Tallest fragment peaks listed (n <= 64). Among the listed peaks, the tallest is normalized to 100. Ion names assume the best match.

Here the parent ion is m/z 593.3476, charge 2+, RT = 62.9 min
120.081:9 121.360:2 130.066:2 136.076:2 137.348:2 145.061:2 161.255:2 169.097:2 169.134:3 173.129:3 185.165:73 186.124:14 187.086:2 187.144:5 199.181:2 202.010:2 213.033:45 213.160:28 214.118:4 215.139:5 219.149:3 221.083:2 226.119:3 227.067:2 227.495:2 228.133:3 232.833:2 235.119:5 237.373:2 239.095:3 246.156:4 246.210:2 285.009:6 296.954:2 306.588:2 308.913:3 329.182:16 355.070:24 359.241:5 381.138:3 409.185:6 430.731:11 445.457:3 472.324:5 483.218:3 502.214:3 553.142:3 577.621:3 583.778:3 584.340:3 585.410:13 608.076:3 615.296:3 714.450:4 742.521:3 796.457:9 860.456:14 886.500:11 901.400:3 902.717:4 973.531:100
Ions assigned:
246.156	y2
359.241	y3
472.324	y4
585.410	y5
714.450	y6
886.500	y8
973.531	y9
213.160	b2
185.165	a2
584.340	parent-H2O++
145.061	internal-SG
Rank 1: LVSGDELLLAR [99%]
Mass error: +3.5 ppm
Share of listed intensity explained: 48%
Backbone bonds with an ion: 7 of 10
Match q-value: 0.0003
Organism: Candidatus Thiodictyon
Precursor neutral mass: 1184.681 Da
Residues whose order the peaks leave open: L1-V2, G4-D5, A10-R11

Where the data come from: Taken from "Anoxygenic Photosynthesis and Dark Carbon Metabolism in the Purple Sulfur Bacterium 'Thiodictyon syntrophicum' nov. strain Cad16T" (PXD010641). Sample origin: Candidatus Thiodictyon syntrophicum str. Cad16. Purple sulfur bacterium str. Cad16T cultures were incubated in dialysis bags in the Lake Cadagno chemocline for three months. Samples were taken during day (light) and night (dark) to compare the proteome by label-free quantitative proteomics. Experimental condition: strain: Cad16T; genome: GCA_002813775.1; material: cells from in situ dialysis bag culture; medium: autotrophic Pfennig's medium II; setting: Lake Cadagno chemocline, in situ. Digestion protease: trypsin. Setup: Q Exactive, HCD.